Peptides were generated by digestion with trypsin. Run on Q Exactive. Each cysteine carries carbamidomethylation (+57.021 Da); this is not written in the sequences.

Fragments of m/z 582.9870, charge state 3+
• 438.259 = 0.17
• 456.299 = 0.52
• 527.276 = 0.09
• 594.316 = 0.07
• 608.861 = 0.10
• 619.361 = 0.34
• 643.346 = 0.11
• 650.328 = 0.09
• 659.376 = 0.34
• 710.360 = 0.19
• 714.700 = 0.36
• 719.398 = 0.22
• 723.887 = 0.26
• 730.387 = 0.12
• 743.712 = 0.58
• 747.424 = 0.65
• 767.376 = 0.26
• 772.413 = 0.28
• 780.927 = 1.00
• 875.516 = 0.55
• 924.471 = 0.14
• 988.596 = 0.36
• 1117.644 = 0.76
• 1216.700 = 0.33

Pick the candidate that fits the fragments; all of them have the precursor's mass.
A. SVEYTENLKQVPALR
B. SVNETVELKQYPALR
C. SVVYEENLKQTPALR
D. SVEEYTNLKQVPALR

Select B (SVNETVELKQYPALR). The b and y ions that match come to 3 for A, 13 for B, 3 for C and 3 for D.

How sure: confident, 99%
Peak annotations:
438.259 y7++
456.299 y4
608.861 y10++
619.361 y5
659.376 y11++
723.887 y12++
730.387 b13++
747.424 y6
772.413 y13-NH3++
780.927 y13++
875.516 y7
988.596 y8
1117.644 y9
1216.700 y10